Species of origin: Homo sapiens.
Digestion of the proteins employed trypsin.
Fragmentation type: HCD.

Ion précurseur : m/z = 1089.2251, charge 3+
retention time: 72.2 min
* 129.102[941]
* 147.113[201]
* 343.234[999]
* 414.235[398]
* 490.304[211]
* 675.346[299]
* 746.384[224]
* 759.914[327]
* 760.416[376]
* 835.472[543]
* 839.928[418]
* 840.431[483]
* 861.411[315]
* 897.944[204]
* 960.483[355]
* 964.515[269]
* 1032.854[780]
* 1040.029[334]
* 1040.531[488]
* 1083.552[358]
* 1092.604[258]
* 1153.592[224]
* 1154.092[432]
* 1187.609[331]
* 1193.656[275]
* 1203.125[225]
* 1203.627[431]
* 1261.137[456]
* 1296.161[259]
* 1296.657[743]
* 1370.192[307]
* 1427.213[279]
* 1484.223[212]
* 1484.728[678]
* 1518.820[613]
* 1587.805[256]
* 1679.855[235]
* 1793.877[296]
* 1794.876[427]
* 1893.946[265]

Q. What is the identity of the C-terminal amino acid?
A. K, that is, lysine.

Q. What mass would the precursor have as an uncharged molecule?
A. 3264.653 Da, where the mass equals 3 times (m/z − 1.00728).

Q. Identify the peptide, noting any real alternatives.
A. GLKDNFADVQVSVVDC[Carbamidomethyl]PDLTKEPFTFPVK
Conf.: high, 99%

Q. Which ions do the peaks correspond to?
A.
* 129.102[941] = y1-H2O
* 147.113[201] = y1
* 343.234[999] = y3
* 414.235[398] = b4
* 490.304[211] = y4
* 675.346[299] = b6
* 746.384[224] = b7
* 759.914[327] = y13 2+
* 760.416[376] = y13 2+ isotope
* 835.472[543] = y7
* 839.928[418] = y14 2+
* 840.431[483] = y14 2+ isotope
* 861.411[315] = b8
* 897.944[204] = none
* 960.483[355] = b9
* 964.515[269] = y8
* 1032.854[780] = none
* 1040.029[334] = y18 2+
* 1040.531[488] = y18 2+ isotope
* 1083.552[358] = precursor-NH3 3+
* 1092.604[258] = y9
* 1153.592[224] = y20 2+
* 1154.092[432] = y20 2+ isotope
* 1187.609[331] = b11
* 1193.656[275] = y10
* 1203.125[225] = y21 2+
* 1203.627[431] = y21 2+ isotope
* 1261.137[456] = none
* 1296.161[259] = y23 2+
* 1296.657[743] = y23 2+ isotope
* 1370.192[307] = none
* 1427.213[279] = none
* 1484.223[212] = y26 2+
* 1484.728[678] = y26 2+ isotope
* 1518.820[613] = y13
* 1587.805[256] = b15
* 1679.855[235] = none
* 1793.877[296] = y15
* 1794.876[427] = y15 isotope
* 1893.946[265] = none